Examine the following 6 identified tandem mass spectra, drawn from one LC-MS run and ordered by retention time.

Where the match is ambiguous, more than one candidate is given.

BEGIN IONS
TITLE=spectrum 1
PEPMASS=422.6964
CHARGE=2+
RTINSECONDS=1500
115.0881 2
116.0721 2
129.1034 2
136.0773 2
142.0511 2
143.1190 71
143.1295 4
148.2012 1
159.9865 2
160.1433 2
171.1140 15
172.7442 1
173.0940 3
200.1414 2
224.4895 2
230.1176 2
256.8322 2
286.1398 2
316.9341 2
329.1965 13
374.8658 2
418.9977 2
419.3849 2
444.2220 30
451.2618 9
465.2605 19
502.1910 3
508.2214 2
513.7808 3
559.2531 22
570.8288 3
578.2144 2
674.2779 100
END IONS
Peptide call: GLDDDRGP (confidence 0.99)
Modified residues: none; Theoretical neutral mass: 843.3723 Da; Neutral mass: 843.378 Da
Fragment assignments: 116.07 [y(1)], 143.12 [a(2)], 171.11 [b(2)], 173.09 [y(2)], 286.14 [b(3)], 329.20 [y(3)], 444.22 [y(4)], 502.19 [int. DDDR], 559.25 [y(5)], 674.28 [y(6)]

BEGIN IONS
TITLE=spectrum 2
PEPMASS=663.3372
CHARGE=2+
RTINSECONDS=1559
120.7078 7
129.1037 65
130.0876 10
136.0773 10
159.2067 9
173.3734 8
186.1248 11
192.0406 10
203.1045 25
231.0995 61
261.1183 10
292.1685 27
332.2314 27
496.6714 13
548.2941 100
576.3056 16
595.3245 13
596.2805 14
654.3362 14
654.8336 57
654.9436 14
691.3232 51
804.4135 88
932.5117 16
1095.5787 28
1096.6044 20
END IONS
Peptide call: TEYKIDEDGKK (confidence 0.99)
Modified residues: none; Theoretical neutral mass: 1324.6511 Da; Neutral mass: 1324.660 Da
Fragment assignments: 129.10 [y(1)-H2O], 130.09 [y(1)-NH3], 136.08 [Y immonium], 186.12 [int. GK], 203.10 [a(2)], 231.10 [b(2)], 292.17 [int. YK], 332.23 [y(3)], 548.29 [y(9)++], 576.31 [y(5)], 654.34 [precursor-H2O++], 654.83 [precursor-NH3++], 691.32 [y(6)], 804.41 [y(7)], 932.51 [y(8)], 1095.58 [y(9)]

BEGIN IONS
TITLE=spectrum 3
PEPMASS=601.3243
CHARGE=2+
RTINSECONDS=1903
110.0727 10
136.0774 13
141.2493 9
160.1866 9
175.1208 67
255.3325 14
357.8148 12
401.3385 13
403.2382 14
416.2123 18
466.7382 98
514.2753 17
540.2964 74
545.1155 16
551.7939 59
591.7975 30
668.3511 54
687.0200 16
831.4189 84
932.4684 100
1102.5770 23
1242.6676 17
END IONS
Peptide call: VGITYQHIDR (confidence 0.99)
Modified residues: none; Theoretical neutral mass: 1200.6251 Da; Neutral mass: 1200.634 Da
Fragment assignments: 110.07 [H immonium], 136.08 [Y immonium], 175.12 [y(1)], 403.24 [y(3)], 416.21 [y(6)++], 466.74 [y(7)++], 514.28 [y(8)-H2O++], 540.30 [y(4)], 551.79 [y(9)++], 668.35 [y(5)], 831.42 [y(6)], 932.47 [y(7)], 1102.58 [y(9)]

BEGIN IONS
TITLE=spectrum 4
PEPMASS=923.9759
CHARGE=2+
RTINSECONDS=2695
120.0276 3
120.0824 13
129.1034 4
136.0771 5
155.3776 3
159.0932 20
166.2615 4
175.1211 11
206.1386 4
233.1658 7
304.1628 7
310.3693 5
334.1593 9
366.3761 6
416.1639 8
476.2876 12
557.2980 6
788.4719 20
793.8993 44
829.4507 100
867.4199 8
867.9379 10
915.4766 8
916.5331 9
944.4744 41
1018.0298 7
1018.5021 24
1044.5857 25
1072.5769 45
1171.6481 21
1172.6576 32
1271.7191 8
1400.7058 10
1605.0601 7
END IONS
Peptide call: IFWNDVKDPVSIEER (confidence 0.99)
Modified residues: none; Theoretical neutral mass: 1845.9261 Da; Neutral mass: 1845.937 Da
Fragment assignments: 120.08 [F immonium], 159.09 [W immonium], 175.12 [y(1)], 233.17 [a(2)], 304.16 [y(2)], 334.16 [int. FW], 793.90 [y(13)++], 829.45 [y(7)], 867.42 [y(14)++], 915.48 [precursor-NH3++], 944.47 [y(8)], 1018.50 [b(8)], 1072.58 [y(9)], 1171.65 [y(10)], 1400.71 [y(12)]

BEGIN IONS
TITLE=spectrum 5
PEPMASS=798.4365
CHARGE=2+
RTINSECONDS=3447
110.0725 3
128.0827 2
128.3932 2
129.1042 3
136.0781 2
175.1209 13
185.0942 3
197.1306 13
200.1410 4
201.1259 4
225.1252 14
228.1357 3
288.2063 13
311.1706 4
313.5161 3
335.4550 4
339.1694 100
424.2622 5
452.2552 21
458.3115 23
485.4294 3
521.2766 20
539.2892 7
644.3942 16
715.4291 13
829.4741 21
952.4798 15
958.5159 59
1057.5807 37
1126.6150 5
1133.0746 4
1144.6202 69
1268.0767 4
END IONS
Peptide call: [Gln->pyro-Glu]-QINLSVENAWGILR (confidence 0.99)
Modified residues: cyclisation to pyroglutamate on the N-terminus; Theoretical neutral mass: 1594.8467 Da; Neutral mass: 1594.858 Da
Fragment assignments: 175.12 [y(1)], 197.13 [a(2)], 200.14 [int. IN-CO], 201.13 [int. LS], 225.13 [b(2)], 228.14 [int. IN], 288.21 [y(2)], 311.17 [a(3)], 339.17 [b(3)], 424.26 [a(4)], 452.26 [b(4)], 458.31 [y(4)], 521.28 [b(5)-H2O], 539.29 [b(5)], 644.39 [y(5)], 715.43 [y(6)], 829.47 [y(7)], 952.48 [b(9)], 958.52 [y(8)], 1057.58 [y(9)], 1126.62 [y(10)-H2O], 1144.62 [y(10)]

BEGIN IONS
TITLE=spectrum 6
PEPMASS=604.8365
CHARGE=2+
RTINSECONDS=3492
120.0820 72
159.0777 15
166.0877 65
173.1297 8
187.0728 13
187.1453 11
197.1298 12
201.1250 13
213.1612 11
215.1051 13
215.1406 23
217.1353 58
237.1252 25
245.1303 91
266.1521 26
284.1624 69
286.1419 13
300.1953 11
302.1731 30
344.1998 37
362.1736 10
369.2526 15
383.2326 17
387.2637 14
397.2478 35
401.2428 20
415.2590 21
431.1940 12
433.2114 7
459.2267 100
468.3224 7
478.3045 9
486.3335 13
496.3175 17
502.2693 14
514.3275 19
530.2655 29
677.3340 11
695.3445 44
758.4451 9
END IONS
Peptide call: LTSLVPFVDAF (confidence 0.99)
Modified residues: none; Theoretical neutral mass: 1207.6489 Da; Neutral mass: 1207.658 Da
Fragment assignments: 120.08 [F immonium], 159.08 [int. DA-CO], 166.09 [y(1)], 173.13 [int. SL-CO], 187.07 [int. DA], 187.15 [a(2)], 197.13 [b(2)-H2O], 201.13 [int. SL], 213.16 [int. LV], 215.11 [int. VD], 215.14 [b(2)], 217.14 [int. PF-CO], 237.13 [y(2)], 245.13 [int. PF], 284.16 [b(3)-H2O], 286.14 [int. VDA], 300.20 [int. SLV], 302.17 [b(3)], 344.20 [int. VPF], 362.17 [int. FVD], 387.26 [a(4)], 397.25 [b(4)-H2O], 401.24 [int. TSLV], 415.26 [b(4)], 433.21 [y(4)-H2O], 459.23 [int. PFVD], 486.33 [a(5)], 496.32 [b(5)-H2O], 514.33 [b(5)], 530.27 [int. PFVDA], 677.33 [y(6)-H2O], 695.34 [y(6)], 758.45 [b(7)]

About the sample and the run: This sample is of Homo sapiens origin. The fragments were produced by HCD.